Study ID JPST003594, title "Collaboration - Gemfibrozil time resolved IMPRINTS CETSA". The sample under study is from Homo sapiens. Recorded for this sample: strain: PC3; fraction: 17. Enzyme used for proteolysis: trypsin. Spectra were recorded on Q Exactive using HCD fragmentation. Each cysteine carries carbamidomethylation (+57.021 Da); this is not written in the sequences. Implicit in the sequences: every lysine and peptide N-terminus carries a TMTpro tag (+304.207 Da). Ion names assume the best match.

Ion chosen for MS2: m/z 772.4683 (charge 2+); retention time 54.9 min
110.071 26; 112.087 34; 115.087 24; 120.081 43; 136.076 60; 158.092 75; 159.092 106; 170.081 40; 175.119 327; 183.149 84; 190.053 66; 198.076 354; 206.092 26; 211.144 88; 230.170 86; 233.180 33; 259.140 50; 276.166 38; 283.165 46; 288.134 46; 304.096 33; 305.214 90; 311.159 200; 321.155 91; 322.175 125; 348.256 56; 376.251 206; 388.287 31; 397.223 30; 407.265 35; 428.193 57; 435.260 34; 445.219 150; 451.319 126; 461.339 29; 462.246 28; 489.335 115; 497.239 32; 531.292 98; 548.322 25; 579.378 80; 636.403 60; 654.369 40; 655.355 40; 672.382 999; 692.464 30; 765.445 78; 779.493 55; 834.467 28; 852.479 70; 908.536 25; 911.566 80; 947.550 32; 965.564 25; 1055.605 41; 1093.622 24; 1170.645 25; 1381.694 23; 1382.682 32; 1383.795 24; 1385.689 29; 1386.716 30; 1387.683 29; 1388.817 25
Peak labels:
120.081: F immonium
305.214: tag ion
348.256: a1
376.251: b1
451.319: y1
461.339: a2
489.335: b2
579.378: y2
636.403: b3
692.464: y3
765.445: b4
779.493: y4
834.467: b5-H2O
852.479: b5
908.536: y5
947.550: b6-H2O
965.564: b6
1055.605: y6
1093.622: b7
Suggested sequence: AIFESIQK [0.65]; or ALFESIQK [0.30]
The sequence fits with Ile and with Leu.
Observed mass: 1542.922 Da